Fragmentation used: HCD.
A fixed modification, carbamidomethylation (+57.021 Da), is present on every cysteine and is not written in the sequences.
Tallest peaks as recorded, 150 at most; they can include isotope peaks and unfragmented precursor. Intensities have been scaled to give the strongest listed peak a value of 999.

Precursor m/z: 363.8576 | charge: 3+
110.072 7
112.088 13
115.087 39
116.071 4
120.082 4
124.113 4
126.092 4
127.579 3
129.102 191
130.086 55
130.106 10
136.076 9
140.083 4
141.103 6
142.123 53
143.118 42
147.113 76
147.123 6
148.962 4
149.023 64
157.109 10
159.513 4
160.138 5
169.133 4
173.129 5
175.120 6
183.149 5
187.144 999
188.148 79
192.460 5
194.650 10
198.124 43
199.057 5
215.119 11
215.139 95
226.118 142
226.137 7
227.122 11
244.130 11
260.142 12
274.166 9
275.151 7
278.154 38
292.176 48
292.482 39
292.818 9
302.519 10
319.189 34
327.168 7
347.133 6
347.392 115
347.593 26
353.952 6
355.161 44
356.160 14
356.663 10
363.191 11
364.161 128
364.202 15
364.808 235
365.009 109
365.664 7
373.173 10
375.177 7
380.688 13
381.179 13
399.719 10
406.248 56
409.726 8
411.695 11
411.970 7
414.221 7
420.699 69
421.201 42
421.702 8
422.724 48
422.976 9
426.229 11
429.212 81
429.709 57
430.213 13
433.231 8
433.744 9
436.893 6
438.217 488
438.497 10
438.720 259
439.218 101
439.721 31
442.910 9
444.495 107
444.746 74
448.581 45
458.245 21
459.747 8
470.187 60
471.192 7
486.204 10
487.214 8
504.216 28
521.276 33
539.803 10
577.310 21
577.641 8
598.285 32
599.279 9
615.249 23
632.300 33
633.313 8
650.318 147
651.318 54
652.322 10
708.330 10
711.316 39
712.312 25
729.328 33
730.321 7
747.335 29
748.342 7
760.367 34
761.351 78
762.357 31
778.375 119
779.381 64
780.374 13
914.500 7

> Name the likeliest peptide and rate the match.
TIPQEDKMK [confident, 99%]

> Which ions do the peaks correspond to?
129.10 y1-H2O | 130.09 y1-NH3 | 130.11 y1-H2O iso1 | 147.11 y1 | 187.14 a2 | 188.15 a2 iso1 | 198.12 internal-PQ-CO | 215.14 b2 | 226.12 internal-PQ | 227.12 internal-PQ iso1 | 244.13 internal-DK | 260.14 y2-H2O | 278.15 y2 | 292.48 y7(3+) | 292.82 y7(3+) iso1 | 355.16 internal-PQE | 373.17 internal-EDK | 380.69 y6-H2O(2+) | 381.18 y6-NH3(2+) | 406.25 y3 | 429.21 y7-H2O(2+) | 438.22 y7(2+) | 438.72 y7(2+) iso1 | 439.22 y7(2+) iso2 | 439.72 y7(2+) iso3 | 470.19 internal-PQED | 471.19 internal-PQED iso1 | 504.22 internal-EDKM | 521.28 y4 | 598.29 internal-PQEDK | 632.30 y5-H2O | 650.32 y5 | 651.32 y5 iso1 | 652.32 y5 iso2 | 729.33 internal-PQEDKM | 760.37 y6-H2O | 761.35 y6-NH3 | 762.36 y6-NH3 iso1 | 778.38 y6 | 779.38 y6 iso1